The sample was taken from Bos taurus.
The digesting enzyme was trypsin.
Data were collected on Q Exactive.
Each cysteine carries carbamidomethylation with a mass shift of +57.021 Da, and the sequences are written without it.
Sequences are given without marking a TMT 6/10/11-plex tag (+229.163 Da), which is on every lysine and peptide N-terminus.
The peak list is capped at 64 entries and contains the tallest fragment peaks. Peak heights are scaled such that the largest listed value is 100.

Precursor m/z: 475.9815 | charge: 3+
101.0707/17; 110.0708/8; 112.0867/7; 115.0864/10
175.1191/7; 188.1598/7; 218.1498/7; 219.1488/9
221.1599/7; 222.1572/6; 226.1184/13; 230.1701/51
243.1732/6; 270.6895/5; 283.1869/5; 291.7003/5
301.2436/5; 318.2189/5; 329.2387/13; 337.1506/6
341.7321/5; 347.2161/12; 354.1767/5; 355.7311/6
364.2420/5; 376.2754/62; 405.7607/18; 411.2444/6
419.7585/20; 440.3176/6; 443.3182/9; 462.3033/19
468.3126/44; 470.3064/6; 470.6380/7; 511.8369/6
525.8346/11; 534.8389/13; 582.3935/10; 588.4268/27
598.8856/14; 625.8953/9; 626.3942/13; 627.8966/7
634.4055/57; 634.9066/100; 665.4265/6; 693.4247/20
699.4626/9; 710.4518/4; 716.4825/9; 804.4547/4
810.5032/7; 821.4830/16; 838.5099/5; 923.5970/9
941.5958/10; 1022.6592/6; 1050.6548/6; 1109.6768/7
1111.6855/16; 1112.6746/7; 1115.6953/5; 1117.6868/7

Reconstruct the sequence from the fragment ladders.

Since the precursor at m/z 475.9815 has charge 3+, its neutral mass is 1424.923 Da.

y series (read from the C-terminus; start 19.018, water plus a proton):
y1 376.2754: +357.2576 = K(+229.16)
y3 588.4268: +212.1514 = a gap consistent with L/I + V
y4 716.4825: +128.0557 = Q
y6 941.5958: +225.1133 = a gap consistent with P + Q
Delta mass, final y ion to intact peptide (MH+): 484.33 = a gap consistent with R + V, after taking off the terminal +229.16

The b ladder begins at 1.007 (a proton) and is read from the N-terminus:
b1 329.2387: +328.2314 = V with the terminal +229.16
b3 582.3935: +253.1548 = a gap consistent with P + R
b4 710.4518: +128.0583 = Q
b5 838.5099: +128.0581 = Q
b7 1050.6548: +212.1449 = a gap consistent with L/I + V
Last b ion to MH+ minus water: 357.26 = K(+229.16)

The complement of y 941.5958 lies 156.10 from b 329.2387: R
The complement of y 941.5958 lies 97.05 from b 582.3935: P

Putting the steps together: VRPQQ<gap 212.1449>K. This is not a full sequence.

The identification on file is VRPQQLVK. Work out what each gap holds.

The gap of 212.1449 is LV, calculated 212.152.
The whole peptide comes to 1424.923 Da, against 1424.923 measured.

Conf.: 99%
Annotated peaks: y1 (376.2754), whole tag (230.1701), b2-NH3 (468.3126), y3 (588.4268), b5^2 (419.7585), b4-NH3 (693.4247), immonium Q (101.0707), b5-NH3 (821.4830), b1 (329.2387), b4-NH3^2 (347.2161), b7^2 (525.8346), y6 (941.5958), b3 (582.3935), y4-NH3 (699.4626), y4 (716.4825), prec-NH3^3 iso1 (470.6380), immonium R-NH3 (112.0867), b2^2 (243.1732), b7 (1050.6548), b5-NH3^2 (411.2444), prec-NH3^3 (470.3064), b4^2 (355.7311), internal PQQ (354.1767), b3-NH3^2 (283.1869), a1 (301.2436), b3^2 (291.7003), b5 (838.5099), b4 (710.4518)